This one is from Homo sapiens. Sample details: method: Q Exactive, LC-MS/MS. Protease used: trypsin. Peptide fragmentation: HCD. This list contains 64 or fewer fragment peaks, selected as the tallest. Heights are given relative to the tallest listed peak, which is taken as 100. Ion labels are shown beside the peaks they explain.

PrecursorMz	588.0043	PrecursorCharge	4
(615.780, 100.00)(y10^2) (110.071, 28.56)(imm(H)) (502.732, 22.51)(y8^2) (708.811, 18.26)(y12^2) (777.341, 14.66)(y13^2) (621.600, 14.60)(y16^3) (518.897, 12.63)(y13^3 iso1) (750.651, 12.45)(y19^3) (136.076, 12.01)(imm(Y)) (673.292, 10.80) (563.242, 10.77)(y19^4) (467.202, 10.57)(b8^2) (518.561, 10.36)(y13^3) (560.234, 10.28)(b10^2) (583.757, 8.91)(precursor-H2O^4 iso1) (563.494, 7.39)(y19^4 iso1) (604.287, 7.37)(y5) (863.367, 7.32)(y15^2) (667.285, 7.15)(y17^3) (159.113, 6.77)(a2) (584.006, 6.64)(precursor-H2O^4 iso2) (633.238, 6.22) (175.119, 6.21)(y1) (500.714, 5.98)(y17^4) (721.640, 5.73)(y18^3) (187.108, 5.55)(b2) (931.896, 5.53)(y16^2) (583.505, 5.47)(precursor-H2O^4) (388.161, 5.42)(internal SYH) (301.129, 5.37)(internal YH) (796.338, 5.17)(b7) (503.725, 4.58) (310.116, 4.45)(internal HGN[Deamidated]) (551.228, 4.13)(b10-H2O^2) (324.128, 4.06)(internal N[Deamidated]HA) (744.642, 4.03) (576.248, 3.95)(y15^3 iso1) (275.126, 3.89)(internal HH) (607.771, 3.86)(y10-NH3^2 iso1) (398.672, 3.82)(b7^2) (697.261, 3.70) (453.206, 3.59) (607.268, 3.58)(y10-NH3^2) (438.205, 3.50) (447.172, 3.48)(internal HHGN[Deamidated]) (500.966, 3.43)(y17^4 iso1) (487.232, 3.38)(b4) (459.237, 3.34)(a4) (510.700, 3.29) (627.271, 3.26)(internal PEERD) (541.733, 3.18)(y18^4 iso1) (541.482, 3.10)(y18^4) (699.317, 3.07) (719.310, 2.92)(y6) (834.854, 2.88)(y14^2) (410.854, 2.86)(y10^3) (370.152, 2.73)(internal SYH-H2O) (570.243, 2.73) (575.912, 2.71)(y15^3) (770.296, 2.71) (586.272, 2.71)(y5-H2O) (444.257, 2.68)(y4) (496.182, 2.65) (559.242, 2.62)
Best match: VSYHHGN[Deamidated]HADPEERDC[Carbamidomethyl]PTAR - fairly high
Mods: deamidation on N7 and carbamidomethylation on C16 | Calculated mass: 2347.9989 Da | Error: -4.6 ppm | Explained intensity: 89% | Neutral mass: 2347.988 Da